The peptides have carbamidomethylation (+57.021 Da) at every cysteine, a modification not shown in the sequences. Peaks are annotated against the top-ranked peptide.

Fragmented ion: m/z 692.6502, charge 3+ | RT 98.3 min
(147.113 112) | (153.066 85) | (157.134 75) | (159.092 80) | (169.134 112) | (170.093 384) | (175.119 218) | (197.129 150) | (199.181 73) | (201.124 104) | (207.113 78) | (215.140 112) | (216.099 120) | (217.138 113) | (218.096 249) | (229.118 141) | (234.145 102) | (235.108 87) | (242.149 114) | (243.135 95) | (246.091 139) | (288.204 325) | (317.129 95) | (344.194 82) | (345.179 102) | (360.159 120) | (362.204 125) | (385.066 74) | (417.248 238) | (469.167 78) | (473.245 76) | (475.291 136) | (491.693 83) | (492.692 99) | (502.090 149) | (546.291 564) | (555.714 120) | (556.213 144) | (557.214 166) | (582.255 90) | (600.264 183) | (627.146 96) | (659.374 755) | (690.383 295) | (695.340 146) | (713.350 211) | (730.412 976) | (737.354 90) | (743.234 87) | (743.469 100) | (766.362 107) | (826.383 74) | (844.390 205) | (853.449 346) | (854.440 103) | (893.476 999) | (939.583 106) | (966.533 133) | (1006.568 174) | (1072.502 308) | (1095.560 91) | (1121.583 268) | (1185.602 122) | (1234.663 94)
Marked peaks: y1 = 147.113; a2 = 218.096; y2 = 234.145; b2 = 246.091; b3 = 317.129; y3-H2O = 344.194; y3-NH3 = 345.179; y3 = 362.204; y4 = 475.291; b5 = 627.146; y6 = 690.383; y7 = 853.449; y8 = 966.533; y9 = 1095.560
Call: NMAEQIIQEIYSQIQSK and an iron(III) ion in place of three protons (+52.911 Da), position not fixed by the fragments [very likely]
From protein: Transketolase (TKT, P29401) | Residues: 265-281 | Protein's organism: Homo sapiens | Neutral mass: 2074.929 Da

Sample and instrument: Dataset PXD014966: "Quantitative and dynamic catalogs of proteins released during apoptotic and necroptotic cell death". Species of origin: Homo sapiens. The peptides come from proteins digested with trypsin. Tandem mass spectra were obtained by HCD.